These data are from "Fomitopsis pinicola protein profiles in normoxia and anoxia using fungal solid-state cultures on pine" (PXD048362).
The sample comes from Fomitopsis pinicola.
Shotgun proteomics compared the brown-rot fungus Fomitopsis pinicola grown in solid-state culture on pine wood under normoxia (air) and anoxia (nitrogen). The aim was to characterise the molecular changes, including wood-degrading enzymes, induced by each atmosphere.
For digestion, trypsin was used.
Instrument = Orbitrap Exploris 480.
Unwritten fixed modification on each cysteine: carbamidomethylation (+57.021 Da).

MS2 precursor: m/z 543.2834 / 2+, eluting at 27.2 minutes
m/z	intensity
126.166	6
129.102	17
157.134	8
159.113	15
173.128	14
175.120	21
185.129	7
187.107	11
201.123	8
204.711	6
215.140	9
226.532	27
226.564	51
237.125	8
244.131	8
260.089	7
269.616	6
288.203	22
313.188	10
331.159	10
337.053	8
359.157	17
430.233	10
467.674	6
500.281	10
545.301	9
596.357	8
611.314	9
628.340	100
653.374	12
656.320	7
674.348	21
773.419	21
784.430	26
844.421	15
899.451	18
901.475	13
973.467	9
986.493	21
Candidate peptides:
  VSDGVPNEIR, probability 0.99
Modified residues: none
Calculated mass: 1084.5513 Da
Matched intensity: 45%
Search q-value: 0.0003
Precursor neutral mass: 1084.552 Da
Fragment assignments:
628.340,y5
784.430,y7
288.203,y2
175.120,y1
986.493,y9
899.451,y8
359.157,b4
159.113,a2
187.107,b2
331.159,a4
611.314,y5-NH3
260.089,internal SDG
Apparently also in the isolation window: LAQVEAEVAR (2+, m/z 543.30): b2 185.129, b3 313.188, y5 545.301, y6 674.348, y7 773.419, y8 901.475